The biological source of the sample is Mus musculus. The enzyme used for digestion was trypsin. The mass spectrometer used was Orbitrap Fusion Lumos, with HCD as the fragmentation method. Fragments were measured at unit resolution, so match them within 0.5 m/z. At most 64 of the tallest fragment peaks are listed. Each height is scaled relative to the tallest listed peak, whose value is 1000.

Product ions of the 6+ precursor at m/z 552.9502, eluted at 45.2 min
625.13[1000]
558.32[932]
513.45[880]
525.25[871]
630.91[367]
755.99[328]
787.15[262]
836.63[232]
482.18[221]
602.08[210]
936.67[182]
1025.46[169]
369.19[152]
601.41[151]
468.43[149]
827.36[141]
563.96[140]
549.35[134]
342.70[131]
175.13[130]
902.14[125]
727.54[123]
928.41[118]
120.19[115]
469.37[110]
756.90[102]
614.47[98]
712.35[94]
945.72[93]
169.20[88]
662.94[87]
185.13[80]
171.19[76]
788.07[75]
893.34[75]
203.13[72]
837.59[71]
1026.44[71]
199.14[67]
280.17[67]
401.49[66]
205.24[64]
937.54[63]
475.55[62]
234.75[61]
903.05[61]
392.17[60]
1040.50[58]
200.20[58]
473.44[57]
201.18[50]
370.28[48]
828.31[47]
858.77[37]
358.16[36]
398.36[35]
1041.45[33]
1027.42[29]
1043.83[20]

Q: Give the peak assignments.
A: y1 (175.13), y3 (369.19), y3++ (185.13), y4 (468.43), y4++ (234.75), y7 (827.36), y8 (928.41), y9 (1025.46), y9++ (513.45), y10++ (563.96), y11++ (614.47), y14++ (755.99), b10++ (601.41), b13++ (787.15), b14++ (836.63), b14+++ (558.32), b15++ (902.14), b16++ (945.72), b16+++ (630.91), b18++ (1043.83), b16-H2O++ (936.67), y6 or b6 (712.35), y3 isotope (370.28), y7 isotope (828.31), y9 isotope (1026.44)

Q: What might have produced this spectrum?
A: RPHAHLRVPHLEEVMSPVTTPTDEDVGHR (0.99)

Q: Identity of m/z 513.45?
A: The identity of the m/z 513.45 peak is y9++: the last 9 residues (PTDEDVGHR), charge 2+.

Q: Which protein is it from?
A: Protein Aster-B (Gramd1b, Q80TI0), residues 566 to 594.

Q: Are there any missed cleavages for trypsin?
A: 1 left uncut: after R7.

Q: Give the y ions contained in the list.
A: y1, y3, y4, y7, y8, y9, y10, y11 and y14.